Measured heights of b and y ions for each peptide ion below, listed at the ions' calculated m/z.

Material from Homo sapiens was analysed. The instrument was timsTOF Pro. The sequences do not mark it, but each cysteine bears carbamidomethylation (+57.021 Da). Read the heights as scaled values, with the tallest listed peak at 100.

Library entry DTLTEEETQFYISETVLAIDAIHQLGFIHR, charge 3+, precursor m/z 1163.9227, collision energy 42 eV
{431.21, 100} <b4>;
{560.26, 58} <b5>;
{919.39, 48} <b8>;
{1401.23, 47} <y24 2+>;
{689.30, 43} <b6>;
{1047.45, 38} <b9>;
{1530.28, 38} <y26 2+>;
{1148.63, 33} <y20 2+>;
{1580.80, 31} <y27 2+>;
{818.34, 28} <b7>;
{1286.19, 20} <y22 2+>

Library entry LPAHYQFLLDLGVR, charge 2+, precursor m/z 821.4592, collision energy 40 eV
{672.40, 100} <y6>;
{1223.68, 93} <y10>;
{1060.61, 88} <y9>;
{282.18, 87} <b3>;
{444.29, 82} <y4>;
{710.36, 74} <b6>;
{1198.63, 70} <b10>;
{1083.60, 62} <b9>;
{785.49, 62} <y7>;
{970.51, 58} <b8>;
{559.32, 55} <y5>;
{419.24, 54} <b4>;
{932.56, 54} <y8>;
{857.43, 45} <b7>;
{1467.80, 41} <b13>;
{1528.83, 39} <y13>;
{1360.74, 36} <y11>;
{582.30, 32} <b5>

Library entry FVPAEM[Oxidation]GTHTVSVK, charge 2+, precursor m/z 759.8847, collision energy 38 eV
{1104.54, 100} <y10>;
{333.21, 89} <y3>;
{1272.63, 79} <y12>;
{432.28, 68} <y4>;
{1186.56, 64} <b11>;
{828.46, 64} <y8>;
{975.49, 60} <y9>;
{670.39, 33} <y6>;
{1273.59, 33} <b12>;
{533.33, 28} <y5>;
{1175.57, 22} <y11>;
{544.28, 6} <b5>

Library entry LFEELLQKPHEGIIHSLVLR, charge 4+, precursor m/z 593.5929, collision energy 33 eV
{745.41, 100} <b6>;
{1056.10, 55} <y18 2+>;
{685.90, 47} <y12 2+>;
{637.37, 45} <y11 2+>;
{749.95, 45} <y13 2+>;
{632.33, 43} <b5>;
{813.98, 43} <y14 2+>;
{724.45, 42} <y6>;
{1007.64, 40} <y9>;
{991.58, 37} <y17 2+>;
{504.32, 36} <y9 2+>;
{1136.68, 34} <y10>;
{387.27, 33} <y3>;
{500.36, 33} <y4>;
{950.61, 32} <y8>;
{288.20, 32} <y2>;
{587.39, 30} <y5>;
{870.52, 28} <y15 2+>;
{519.24, 24} <b4>;
{1370.79, 23} <y12>;
{419.27, 22} <y7 2+>;
{837.53, 21} <y7>

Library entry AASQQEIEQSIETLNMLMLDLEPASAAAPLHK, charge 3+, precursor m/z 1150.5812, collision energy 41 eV
{857.40, 100} <b8>;
{615.27, 95} <b6>;
{985.46, 94} <b9>;
{728.36, 80} <b7>;
{1297.17, 80} <y24 2+>;
{486.23, 55} <b5>;
{1072.49, 46} <b10>;
{962.54, 23} <y10>;
{565.35, 17} <y5>;
{481.77, 8} <y10 2+>

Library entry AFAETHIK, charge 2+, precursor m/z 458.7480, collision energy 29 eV
{698.38, 100} <y6>;
{397.26, 64} <y3>;
{845.45, 58} <y7>;
{627.35, 48} <y5>;
{498.30, 31} <y4>

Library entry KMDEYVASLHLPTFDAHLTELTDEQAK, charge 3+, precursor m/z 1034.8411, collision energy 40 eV
{642.83, 100} <y11 2+>;
{1090.06, 78} <y19 2+>;
{909.94, 71} <b16 2+>;
{766.34, 62} <b6>;
{908.44, 58} <y16 2+>;
{587.78, 48} <b10 2+>;
{644.32, 48} <b11 2+>;
{691.33, 48} <y6>;
{1478.71, 47} <b26 2+>;
{1314.64, 45} <b23 2+>;
{1035.01, 43} <b18 2+>;
{859.92, 42} <y15 2+>;
{475.25, 37} <y4>;
{837.38, 36} <b7>;
{1150.06, 36} <b20 2+>;
{1034.50, 34} <y9>;
{1033.51, 33} <y18 2+>;
{678.34, 28} <y12 2+>;
{1085.54, 26} <b19 2+>;
{1287.64, 25} <b11>;
{1257.12, 21} <b22 2+>;
{933.45, 19} <y8>;
{1147.58, 19} <y10>;
{1037.50, 17} <b9>

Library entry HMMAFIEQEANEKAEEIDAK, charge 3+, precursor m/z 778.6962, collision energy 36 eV
{452.24, 100} <y8 2+>;
{775.38, 99} <y7>;
{471.18, 95} <b4>;
{932.45, 89} <y16 2+>;
{858.92, 84} <y15 2+>;
{609.30, 76} <y11 2+>;
{731.34, 73} <b6>;
{1058.97, 70} <b18 2+>;
{780.35, 68} <b13 2+>;
{860.38, 66} <b7>;
{880.39, 62} <b15 2+>;
{218.15, 58} <y2>;
{333.18, 58} <y3>;
{594.76, 58} <b10 2+>;
{1188.52, 56} <b10>;
{1099.01, 56} <y19 2+>;
{400.15, 52} <b3>;
{1094.49, 50} <b19 2+>;
{944.91, 47} <b16 2+>;
{737.85, 47} <y13 2+>;
{1001.46, 45} <b17 2+>;
{903.48, 43} <y8>;
{269.11, 43} <b2>;
{967.97, 41} <y17 2+>;
{618.25, 41} <b5>;
{1474.70, 39} <y13>;
{802.38, 38} <y14 2+>;
{1117.48, 36} <b9>;
{704.35, 35} <y6>;
{1033.49, 35} <y18 2+>;
{1217.60, 35} <y11>;
{1146.56, 32} <y10>;
{1302.56, 30} <b11>;
{988.44, 28} <b8>;
{1346.64, 18} <y12>;
{1032.52, 5} <y9>

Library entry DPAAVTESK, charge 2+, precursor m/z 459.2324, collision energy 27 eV
{464.24, 100} <y4>;
{563.30, 83} <y5>;
{355.16, 51} <b4>;
{684.32, 43} <b7>;
{634.34, 42} <y6>;
{363.19, 39} <y3>;
{705.38, 36} <y7>;
{802.43, 15} <y8>

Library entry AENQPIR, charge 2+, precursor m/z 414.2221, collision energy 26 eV
{385.26, 100} <y3>;
{627.36, 67} <y5>;
{653.33, 63} <b6>;
{315.13, 40} <b3>;
{443.19, 40} <b4>;
{513.31, 39} <y4>;
{756.40, 36} <y6>

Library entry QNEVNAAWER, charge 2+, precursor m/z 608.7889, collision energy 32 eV
{746.36, 100} <y6>;
{304.16, 89} <y2>;
{372.15, 51} <b3>;
{490.24, 50} <y3>;
{561.28, 41} <y4>;
{632.32, 39} <y5>;
{1088.51, 25} <y9>;
{974.47, 20} <y8>;
{845.43, 19} <y7>

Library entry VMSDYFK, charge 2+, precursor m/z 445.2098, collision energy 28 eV
{790.34, 100} <y6>;
{457.24, 49} <y3>;
{659.30, 48} <y5>;
{294.18, 44} <y2>;
{572.27, 39} <y4>;
{433.18, 37} <b4>